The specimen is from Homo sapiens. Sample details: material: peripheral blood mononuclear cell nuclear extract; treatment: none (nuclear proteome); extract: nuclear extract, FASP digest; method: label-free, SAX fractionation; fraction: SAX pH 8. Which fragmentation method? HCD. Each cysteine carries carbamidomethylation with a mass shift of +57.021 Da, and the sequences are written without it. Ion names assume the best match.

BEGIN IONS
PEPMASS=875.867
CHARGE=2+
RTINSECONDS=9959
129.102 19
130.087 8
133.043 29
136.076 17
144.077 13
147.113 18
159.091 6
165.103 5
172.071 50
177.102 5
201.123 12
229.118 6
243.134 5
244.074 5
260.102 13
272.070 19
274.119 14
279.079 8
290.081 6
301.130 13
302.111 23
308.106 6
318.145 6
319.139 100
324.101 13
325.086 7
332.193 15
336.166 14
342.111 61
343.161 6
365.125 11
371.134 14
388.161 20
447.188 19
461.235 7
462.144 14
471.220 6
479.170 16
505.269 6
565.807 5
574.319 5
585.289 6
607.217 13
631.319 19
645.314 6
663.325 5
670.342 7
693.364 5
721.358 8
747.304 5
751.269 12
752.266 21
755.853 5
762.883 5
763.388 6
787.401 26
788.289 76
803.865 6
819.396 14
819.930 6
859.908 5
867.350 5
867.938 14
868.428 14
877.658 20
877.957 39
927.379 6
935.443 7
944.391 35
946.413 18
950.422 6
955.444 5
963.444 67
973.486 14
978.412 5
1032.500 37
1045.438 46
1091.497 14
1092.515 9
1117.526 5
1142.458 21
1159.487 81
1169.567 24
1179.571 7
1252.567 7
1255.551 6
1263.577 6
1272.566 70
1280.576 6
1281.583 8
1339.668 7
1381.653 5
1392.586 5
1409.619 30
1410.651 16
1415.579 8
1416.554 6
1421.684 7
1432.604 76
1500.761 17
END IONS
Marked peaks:
133.043: Imm-C(cam)
136.076: Imm-Y
144.077: a2+
172.071: b2+
272.070: EC-H2O internal
274.119: CL internal
290.081: EC internal
301.130: b3-H2O+
302.111: b3-NH3+
308.106: FC internal
318.145: PGY internal
319.139: b3+
324.101: y2-H2O+
342.111: y2+
365.125: GFC internal
388.161: CLN internal
447.188: PGYE internal
462.144: b4-NH3+
479.170: b4+
607.217: PGYEC internal
788.289: y6+
867.350: precursor-NH3++
944.391: y7+
946.413: b8-NH3+
963.444: b8+
1045.438: y8+
1117.526: b10+
1142.458: y9-NH3+
1159.487: y9+
1272.566: y10+
1280.576: b11+
1281.583: b11+ isotope
1392.586: b12-NH3+
1409.619: b12+
1415.579: y11-NH3+
1432.604: y11+
Plausible peptides:
  NGFCLNTRPGYECY, probability 0.99
Molecular formula: C75H107N21O24S2
Stretches of unproven order: N1-G2, P9-G10, C13-Y14